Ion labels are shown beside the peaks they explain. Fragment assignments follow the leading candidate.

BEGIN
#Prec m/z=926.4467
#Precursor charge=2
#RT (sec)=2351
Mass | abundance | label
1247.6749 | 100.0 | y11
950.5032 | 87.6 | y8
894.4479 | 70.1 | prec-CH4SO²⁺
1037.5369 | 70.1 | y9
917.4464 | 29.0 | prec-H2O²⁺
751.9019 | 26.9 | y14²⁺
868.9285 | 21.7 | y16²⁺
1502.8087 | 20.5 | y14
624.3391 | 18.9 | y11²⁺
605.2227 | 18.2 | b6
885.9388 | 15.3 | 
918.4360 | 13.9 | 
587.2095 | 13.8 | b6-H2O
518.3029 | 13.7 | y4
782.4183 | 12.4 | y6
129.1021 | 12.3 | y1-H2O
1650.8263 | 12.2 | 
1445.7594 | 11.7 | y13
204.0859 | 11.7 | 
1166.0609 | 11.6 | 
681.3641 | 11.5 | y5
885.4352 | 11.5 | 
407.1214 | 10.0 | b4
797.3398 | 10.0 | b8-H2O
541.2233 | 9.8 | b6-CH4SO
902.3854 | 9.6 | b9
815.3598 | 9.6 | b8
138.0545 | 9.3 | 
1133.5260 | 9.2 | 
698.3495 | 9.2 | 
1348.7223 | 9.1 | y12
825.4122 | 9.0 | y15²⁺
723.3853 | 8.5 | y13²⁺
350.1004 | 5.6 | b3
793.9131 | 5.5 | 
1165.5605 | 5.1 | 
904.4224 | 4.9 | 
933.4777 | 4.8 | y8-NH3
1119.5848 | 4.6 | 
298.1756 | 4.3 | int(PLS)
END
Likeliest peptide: DSM[+15.9949]GPTPLSPATYTNRK (0.99)
Mods: oxidation on M3
Calculated mass: 1850.8833 Da
Mass error: -2.4 ppm
Intensity explained: 84%
Cleavages seen: 11 of 16
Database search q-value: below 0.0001
Protein match: Uncharacterized protein (A0A7M7Q3P4)
Location: 821-837
Species: Nasonia vitripennis
Precursor neutral mass: 1850.879 Da

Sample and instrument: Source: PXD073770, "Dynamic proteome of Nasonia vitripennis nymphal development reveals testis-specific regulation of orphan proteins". Biological source: Nasonia vitripennis. The sample was digested using trypsin. Instrument | Q Exactive HF.